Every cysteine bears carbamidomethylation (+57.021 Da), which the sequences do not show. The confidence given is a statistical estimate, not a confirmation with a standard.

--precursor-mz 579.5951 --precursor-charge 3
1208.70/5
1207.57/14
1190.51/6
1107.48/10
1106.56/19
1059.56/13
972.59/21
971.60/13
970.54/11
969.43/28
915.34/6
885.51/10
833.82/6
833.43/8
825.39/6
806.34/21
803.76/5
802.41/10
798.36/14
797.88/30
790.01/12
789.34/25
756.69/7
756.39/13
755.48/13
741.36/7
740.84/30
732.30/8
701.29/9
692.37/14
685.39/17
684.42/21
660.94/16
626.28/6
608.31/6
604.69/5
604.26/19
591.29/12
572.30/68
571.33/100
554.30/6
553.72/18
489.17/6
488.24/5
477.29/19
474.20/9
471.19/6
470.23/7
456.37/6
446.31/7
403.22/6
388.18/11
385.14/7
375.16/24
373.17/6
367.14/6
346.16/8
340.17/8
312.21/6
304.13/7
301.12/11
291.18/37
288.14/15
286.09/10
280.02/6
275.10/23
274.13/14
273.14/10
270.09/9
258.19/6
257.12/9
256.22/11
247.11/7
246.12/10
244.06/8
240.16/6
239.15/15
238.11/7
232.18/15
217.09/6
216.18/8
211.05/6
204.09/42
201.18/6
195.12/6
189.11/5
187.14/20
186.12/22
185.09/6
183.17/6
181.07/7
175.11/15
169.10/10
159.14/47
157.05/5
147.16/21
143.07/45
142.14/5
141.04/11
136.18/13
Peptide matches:
* AANCLTHYNTNWSGK, probability 99%
Modified residues: only the fixed ones
Theoretical neutral mass: 1735.7737 Da
From protein: Cellulase (AB1Y20_001168, A0AB34K6Z4)
Protein's organism: Prymnesium parvum
Measured neutral mass: 1735.763 Da
Peak assignments: 159.14 Imm-W, 143.07 b2, 204.09 y2, 291.18 y3, 797.88 y13^2, 740.84 y12^2, 969.43 y8, 186.12 y2-H2O, 806.34 y7, 147.16 y1, 1106.56 y9, 477.29 y4, 604.26 y10^2, 553.72 y9^2, 660.94 y11^2, 239.15 b3-H2O or y4^2, 692.37 y6, 1207.57 y10, 274.13 y3-NH3, 136.18 Imm-Y, 591.29 y5, 970.54 y8+i, 1107.48 y9+i, 273.14 y3-H2O, 833.43 y14^2, 1190.51 y10-NH3, 1208.70 y10+i

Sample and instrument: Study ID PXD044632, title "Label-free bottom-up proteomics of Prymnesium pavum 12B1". This one is from Prymnesium parvum. Sample conditions: strain: 12B1; material: lyophilized cell pellet; extract: tryptic peptides (urea/SDS lysate). Proteins were digested with trypsin. The measurements used Orbitrap Fusion as the mass spectrometer and HCD for fragmentation. Fragments were measured at unit resolution, so match them within 0.5 m/z.